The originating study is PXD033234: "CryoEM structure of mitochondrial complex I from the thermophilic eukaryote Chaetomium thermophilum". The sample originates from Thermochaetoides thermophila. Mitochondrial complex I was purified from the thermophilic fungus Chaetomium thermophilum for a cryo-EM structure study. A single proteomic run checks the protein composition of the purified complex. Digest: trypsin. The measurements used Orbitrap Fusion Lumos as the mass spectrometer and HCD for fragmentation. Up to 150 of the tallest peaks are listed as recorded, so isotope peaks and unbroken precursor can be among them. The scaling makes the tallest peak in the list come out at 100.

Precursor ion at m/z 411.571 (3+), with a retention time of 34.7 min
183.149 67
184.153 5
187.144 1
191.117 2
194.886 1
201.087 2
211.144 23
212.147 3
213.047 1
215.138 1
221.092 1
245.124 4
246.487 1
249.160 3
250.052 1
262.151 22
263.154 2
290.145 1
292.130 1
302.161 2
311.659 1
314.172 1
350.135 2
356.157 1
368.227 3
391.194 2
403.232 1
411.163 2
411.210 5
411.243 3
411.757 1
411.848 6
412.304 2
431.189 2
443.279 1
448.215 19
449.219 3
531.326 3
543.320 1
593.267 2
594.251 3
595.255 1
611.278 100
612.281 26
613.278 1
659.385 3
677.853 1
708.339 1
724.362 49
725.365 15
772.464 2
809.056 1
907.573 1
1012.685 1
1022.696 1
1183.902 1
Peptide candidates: {"FAELIQKIDR": "90%"}
Mods: none | Calculated monoisotopic mass: 1231.6925 Da | Source protein: Elongation factor 1-alpha (CTHT_0012210, G0S136) | Residues: 371-380 | Stretches of unproven order: A2-E3, D9-R10
Annotated peaks:
ion	m/z
a2	191.12
y2	290.15
y3	403.23
y7(2+)	443.28
y4	531.33
y9(2+)	543.32
y5	659.39
y6	772.46